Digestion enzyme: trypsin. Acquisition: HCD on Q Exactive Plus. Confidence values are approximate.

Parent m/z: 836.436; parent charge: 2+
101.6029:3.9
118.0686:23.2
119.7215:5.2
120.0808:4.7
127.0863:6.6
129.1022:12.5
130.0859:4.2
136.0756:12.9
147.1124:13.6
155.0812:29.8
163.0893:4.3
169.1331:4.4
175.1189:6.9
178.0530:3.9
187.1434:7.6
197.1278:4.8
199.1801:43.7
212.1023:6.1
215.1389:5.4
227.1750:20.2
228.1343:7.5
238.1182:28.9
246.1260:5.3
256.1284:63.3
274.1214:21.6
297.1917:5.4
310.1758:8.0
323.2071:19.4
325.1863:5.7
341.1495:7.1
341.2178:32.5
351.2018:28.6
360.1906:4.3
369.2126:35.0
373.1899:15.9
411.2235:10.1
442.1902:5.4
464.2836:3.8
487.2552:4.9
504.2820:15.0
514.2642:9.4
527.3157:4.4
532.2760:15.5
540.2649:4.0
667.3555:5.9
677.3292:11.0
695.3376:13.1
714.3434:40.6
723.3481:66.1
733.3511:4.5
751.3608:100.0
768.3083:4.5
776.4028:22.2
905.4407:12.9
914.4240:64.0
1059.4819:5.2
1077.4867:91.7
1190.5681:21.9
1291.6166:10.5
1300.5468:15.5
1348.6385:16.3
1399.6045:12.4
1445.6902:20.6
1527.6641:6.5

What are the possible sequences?
ILPGTIYYPNETYK 99%

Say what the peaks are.
751.3608 y6 | 1077.4867 y8 | 723.3481 y12 2+ | 914.4240 y7 | 256.1284 int(PGT) | 199.1801 a2 | 714.3434 y12-H2O 2+ | 369.2126 int(LPGT) | 155.0812 int(PG) | 238.1182 int(PGT-H2O) | 1190.5681 y9 | 1445.6902 y12 | 227.1750 b2 | 1348.6385 y11 | 532.2760 int(PGTIY) | 147.1124 y1 | 695.3376 int(PGTIYY) | 136.0756 imm. Y | 129.1022 y1-H2O | 1291.6166 y10 | 411.2235 y3 | 310.1758 y2 | 187.1434 int(TI-CO) | 127.0863 int(PG-CO) | 212.1023 int(PN) | 442.1902 int(PNET) | 215.1389 int(TI) | 1059.4819 y8-H2O | 197.1278 int(TI-H2O) | 733.3511 y6-H2O | 130.0859 y1-NH3 | 540.2649 y4 | 464.2836 b5-H2O

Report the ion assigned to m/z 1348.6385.
It is y11 at m/z 1348.6385: the last 11 residues (GTIYYPNETYK), charge 1+.

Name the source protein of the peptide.
DNA-directed RNA polymerase subunit beta'' (rpoC2, P06274), residues 704 to 717.

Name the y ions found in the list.
y1, y2, y3, y4, y6, y7, y8, y9, y10, y11 and y12.